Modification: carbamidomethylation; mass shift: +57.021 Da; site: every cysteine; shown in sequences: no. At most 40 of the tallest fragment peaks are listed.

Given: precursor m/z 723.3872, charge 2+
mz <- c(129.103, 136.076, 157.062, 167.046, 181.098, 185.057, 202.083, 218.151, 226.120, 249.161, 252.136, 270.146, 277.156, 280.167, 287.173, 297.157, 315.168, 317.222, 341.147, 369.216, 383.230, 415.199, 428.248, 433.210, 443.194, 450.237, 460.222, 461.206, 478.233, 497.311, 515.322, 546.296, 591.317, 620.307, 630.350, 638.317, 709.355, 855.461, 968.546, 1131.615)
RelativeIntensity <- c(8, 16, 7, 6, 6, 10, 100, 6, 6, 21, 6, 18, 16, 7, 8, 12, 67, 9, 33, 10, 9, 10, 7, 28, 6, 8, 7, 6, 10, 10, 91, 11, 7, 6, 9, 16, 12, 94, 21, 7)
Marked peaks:
y2	218.15
y3	317.22
y5	515.32
y6	630.35
y8	855.46
y9	968.55
y10	1131.62
b2	202.08
b3	315.17
b4	478.23
b5	591.32
y1-H2O	129.10
y5-H2O	497.31
b2-NH3	185.06
b3-H2O	297.16
b4-H2O	460.22
b4-NH3	461.21
a3	287.17
a4	450.24
internal PQ	226.12
internal LY-CO	249.16
internal LY	277.16
internal PQD	341.15
internal PTVA	369.22
internal PQDPTV	638.32
imm. Y	136.08
Match: SNLYLPQDPTVAK
Assignment confidence: 99%
Other contenders: none
Mods: none | Molecular formula: C65H104N16O21 | Calculated mass: 1444.7562 Da | Precursor error: +2.5 ppm | Explained intensity: 81% | Bond coverage: 8 of 12 | Protein match: Serine/threonine-protein kinase PAK 6 (PAK6, Q9NQU5) | Precursor neutral mass: 1444.760 Da | Order not fixed by the main ion series: S1-N2, P6-Q7, P9-T10, A12-K13

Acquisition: The biological source of the sample is Homo sapiens. The spectra were recorded with HCD fragmentation.